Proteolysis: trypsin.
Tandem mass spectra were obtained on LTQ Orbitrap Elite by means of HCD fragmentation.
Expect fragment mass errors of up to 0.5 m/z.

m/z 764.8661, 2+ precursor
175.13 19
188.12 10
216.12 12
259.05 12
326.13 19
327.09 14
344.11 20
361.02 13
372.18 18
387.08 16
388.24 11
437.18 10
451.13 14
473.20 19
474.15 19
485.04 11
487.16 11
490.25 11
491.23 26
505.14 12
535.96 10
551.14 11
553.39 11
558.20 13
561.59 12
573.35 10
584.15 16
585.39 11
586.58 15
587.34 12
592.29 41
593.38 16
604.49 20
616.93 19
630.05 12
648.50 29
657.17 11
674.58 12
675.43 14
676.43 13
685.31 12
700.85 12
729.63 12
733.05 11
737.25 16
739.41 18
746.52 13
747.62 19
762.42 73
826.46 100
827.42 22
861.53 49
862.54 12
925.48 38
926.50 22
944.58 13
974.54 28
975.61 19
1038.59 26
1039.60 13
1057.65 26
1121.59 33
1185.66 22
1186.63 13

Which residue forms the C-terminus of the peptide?
Arginine [R].

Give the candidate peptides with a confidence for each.
#1 NTQM(ox)LVSM(ox)GFNVR (99%)

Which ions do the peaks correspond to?
y1 175.13 | y3 388.24 | y5 592.29 | y6 739.41 | y7 826.46 | y8 925.48 | y9 1038.59 | y10 1185.66 | b2 216.12 | b3 344.11 | b4 491.23 | b3-H2O 326.13 | b4-H2O 473.20 | b6-H2O 685.31 | a2 188.12 | a6 675.43 | a7 762.42 | y5 isotope 593.38 | y7 isotope 827.42 | y8 isotope 926.50 | y9 isotope 1039.60 | y10 isotope 1186.63

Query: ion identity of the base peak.
You are looking at y7 at m/z 826.46, which corresponds to the last 7 residues (SMGFNVR), charge 1+.